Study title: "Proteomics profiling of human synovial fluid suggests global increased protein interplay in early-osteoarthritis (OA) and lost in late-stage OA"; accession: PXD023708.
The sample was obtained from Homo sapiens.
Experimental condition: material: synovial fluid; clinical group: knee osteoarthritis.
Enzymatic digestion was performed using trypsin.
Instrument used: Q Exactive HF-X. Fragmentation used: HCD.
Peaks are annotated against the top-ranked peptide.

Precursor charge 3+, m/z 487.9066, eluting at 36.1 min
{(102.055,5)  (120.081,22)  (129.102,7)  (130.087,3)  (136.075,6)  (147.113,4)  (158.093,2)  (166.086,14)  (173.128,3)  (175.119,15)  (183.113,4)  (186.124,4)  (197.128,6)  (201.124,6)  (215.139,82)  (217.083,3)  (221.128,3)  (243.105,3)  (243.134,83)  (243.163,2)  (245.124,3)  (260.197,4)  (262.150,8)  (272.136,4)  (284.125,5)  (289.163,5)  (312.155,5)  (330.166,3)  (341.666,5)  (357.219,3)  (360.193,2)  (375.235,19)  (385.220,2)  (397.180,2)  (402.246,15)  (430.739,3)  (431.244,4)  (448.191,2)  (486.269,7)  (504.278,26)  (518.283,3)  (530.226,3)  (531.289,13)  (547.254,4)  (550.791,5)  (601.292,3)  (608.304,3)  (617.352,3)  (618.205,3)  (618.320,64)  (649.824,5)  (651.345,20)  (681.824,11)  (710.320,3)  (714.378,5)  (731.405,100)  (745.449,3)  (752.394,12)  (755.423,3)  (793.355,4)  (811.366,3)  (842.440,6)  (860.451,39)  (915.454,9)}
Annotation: {"immonium E": 102.055, "immonium F": 120.081, "immonium Y": 136.075, "y1-NH3": 158.093, "y1": 175.119, "b2-CH4SO": 183.113, "y2-NH3": 245.124, "y2": 262.150, "ELS-H2O internal": 312.155, "ELS internal": 330.166, "y3": 375.235, "b6-H2O^2": 397.180, "y4-H2O": 486.269, "y4": 504.278, "b4-NH3": 530.226, "b4": 547.254, "y8^2": 550.791, "y9^2": 608.304, "y10-CH4SO^2": 649.824, "y5": 651.345, "y10^2": 681.824, "b5": 710.320, "y6": 752.394, "b6-H2O": 793.355, "b6": 811.366, "y7": 915.454}
Best candidate: VM(+15.99)DK(+57.02)YTFELSR
Confidence: 90%
Modifications: oxidation on M2 and carbamidomethylation on K4 | Theoretical neutral mass: 1460.6970 Da | Mass error: +0.7 ppm | Explained intensity: 29% | Cleavages seen: 10 of 10 | Source protein: Vitamin D-binding protein (GC, P02774) | Position in protein: 342-352 | Observed mass: 1460.698 Da | Order not fixed by the main ion series: none